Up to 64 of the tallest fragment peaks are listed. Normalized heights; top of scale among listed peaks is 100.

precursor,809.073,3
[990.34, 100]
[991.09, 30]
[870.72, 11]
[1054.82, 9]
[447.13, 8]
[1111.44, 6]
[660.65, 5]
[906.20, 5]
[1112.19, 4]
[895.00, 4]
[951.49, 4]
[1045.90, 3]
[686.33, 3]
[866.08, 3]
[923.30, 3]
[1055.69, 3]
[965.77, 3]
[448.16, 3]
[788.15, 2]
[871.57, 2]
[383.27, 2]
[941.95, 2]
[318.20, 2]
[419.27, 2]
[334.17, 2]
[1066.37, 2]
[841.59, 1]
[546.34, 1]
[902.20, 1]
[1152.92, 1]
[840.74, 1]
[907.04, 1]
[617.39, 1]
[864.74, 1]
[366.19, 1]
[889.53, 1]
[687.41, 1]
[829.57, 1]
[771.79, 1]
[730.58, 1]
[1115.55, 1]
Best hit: GM[+15.9949]LEPAAPLDEEIEAILAYHAR
Assignment confidence: 90%
Other contenders: none
Modified residues: oxidation on M2
Formula: C107H169N27O35S
Calculated monoisotopic mass: 2424.1995 Da
Share of listed intensity explained: 64%
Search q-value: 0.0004
Protein: Uncharacterized protein (Tb11.01.6620, Q381T7)
Position in protein: 426-447
Taxon: Trypanosoma brucei
Stretches of unproven order: G1-M2, P5-A6, P8-Y19, H20-R22
Ion assignments:
m/z 383.27: y3
m/z 870.72: y15^2
m/z 906.20: y16^2
m/z 990.34: y18^2
m/z 660.65: y18^3
m/z 1054.82: y19^2
m/z 1111.44: y20^2
m/z 447.13: b4
m/z 686.33: b7
m/z 448.16: b4 isotope
m/z 687.41: b7 isotope

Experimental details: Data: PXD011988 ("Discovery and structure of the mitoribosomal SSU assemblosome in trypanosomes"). The sample is from Trypanosoma brucei brucei TREU927. Conditions of this sample: strain: TREU927; material: affinity-purified mitoribosomal small subunit assembly intermediate. Proteolytic enzyme: trypsin. The instrument in this experiment was LTQ Orbitrap Elite. Fragment masses are of low resolution, good to about 0.5 m/z.